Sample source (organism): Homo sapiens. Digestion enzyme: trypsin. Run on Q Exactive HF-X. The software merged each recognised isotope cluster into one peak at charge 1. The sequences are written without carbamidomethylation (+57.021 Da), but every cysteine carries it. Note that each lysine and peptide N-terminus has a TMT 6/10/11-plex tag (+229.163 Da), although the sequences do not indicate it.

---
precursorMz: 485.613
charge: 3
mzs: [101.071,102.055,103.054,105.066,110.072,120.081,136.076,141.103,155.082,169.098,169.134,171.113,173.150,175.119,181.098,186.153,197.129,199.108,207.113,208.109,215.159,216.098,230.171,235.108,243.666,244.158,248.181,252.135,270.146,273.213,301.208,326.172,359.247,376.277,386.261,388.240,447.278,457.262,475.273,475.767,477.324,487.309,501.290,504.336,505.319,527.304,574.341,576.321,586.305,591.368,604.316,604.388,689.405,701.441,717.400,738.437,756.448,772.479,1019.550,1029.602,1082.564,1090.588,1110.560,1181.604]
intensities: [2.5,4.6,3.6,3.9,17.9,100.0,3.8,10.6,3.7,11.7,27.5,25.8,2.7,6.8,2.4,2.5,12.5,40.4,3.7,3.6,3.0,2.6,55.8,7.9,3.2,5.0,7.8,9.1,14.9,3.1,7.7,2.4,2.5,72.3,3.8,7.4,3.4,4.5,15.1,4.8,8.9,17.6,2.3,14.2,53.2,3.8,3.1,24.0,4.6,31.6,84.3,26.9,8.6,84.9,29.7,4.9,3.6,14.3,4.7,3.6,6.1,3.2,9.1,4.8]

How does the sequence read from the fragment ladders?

At charge 3+, a precursor m/z of 485.613 gives a neutral mass of 1453.817 Da.

The y ions, taken from the C-terminus, build up from water plus a proton (19.018):
y1 376.277: +357.259 = K(+229.16)
y2 504.336: +128.059 = Q
y3 591.368: +87.032 = S
y4 738.437: +147.069 = F
The gap from the last y ion to the whole peptide (MH+) is 716.39, which corresponds to residues left unassigned

b ladder, starting at 1.007 for a proton, read from the N-terminus:
b1 301.208: +300.201 = A with the terminal +229.16
b2 388.240: +87.032 = S
b3 475.273: +87.033 = S
b4 604.316: +129.043 = E
b5 717.400: +113.084 = L/I

ASSELFSQK matches; calculated mass 1453.818 Da. The masses do not tell L from I, so that choice is not read from the ladders.

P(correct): 99%
Annotated peaks: 101.07 [imm Q] | 102.06 [imm E] | 120.08 [imm F] | 207.11 [FS-CO internal] | 216.10 [SQ internal] | 230.17 [tag ion] | 235.11 [FS internal] | 244.16 [y2-NH3^2] | 273.21 [a1] | 301.21 [b1] | 359.25 [y1-NH3] | 376.28 [y1] | 388.24 [b2] | 447.28 [a3] | 457.26 [b3-H2O] | 475.27 [b3] | 487.31 [y2-NH3] | 504.34 [y2] | 574.34 [y3-NH3] | 576.32 [a4] | 586.31 [b4-H2O] | 591.37 [y3] | 604.32 [b4] | 689.41 [a5] | 717.40 [b5] | 738.44 [y4]